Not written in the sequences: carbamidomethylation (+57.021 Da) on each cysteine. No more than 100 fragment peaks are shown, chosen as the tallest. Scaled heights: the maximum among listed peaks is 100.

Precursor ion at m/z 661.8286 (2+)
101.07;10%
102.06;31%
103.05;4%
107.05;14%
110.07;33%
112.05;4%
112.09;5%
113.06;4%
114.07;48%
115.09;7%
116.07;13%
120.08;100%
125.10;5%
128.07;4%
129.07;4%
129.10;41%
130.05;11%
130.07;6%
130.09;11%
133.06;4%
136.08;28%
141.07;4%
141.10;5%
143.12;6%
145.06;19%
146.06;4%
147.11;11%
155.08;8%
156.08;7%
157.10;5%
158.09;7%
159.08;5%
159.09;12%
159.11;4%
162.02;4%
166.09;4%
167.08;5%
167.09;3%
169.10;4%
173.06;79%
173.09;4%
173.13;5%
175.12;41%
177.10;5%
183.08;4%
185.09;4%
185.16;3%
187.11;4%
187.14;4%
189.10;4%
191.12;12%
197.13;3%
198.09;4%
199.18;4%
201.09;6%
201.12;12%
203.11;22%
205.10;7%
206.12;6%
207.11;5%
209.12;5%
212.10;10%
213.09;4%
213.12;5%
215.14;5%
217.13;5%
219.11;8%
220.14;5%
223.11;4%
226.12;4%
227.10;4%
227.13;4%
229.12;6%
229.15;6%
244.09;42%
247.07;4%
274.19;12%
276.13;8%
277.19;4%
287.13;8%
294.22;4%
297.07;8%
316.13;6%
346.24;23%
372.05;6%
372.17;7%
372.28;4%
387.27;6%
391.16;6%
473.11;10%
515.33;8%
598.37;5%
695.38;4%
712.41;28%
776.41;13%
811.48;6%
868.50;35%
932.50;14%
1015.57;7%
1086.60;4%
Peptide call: (+43.01)-EAFGVNM(+15.99)QIVR [probable]
PTMs: carbamylation on the N-terminus and oxidation on M7; Backbone bonds with an ion: 8 of 10; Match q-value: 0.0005; Neutral mass: 1321.643 Da; Order not shown by the fragments: G4-V5, N6-M7
Explained peaks:
175.12	y(1)
274.19	y(2)
387.27	y(3)
515.33	y(4)
776.41	y(6)
932.50	y(8)
173.06	b(1)
244.09	b(2)
391.16	b(3)
158.09	y(1)-NH3
598.37	y(5)-CH4SO
712.41	y(6)-CH4SO
811.48	y(7)-CH4SO
868.50	y(8)-CH4SO
1015.57	y(9)-CH4SO
1086.60	y(10)-CH4SO
145.06	a(1)
276.13	internal AFG
101.07	imm. Q
102.06	imm. E
112.09	imm. R-NH3
120.08	imm. F

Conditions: Protein cleavage by trypsin.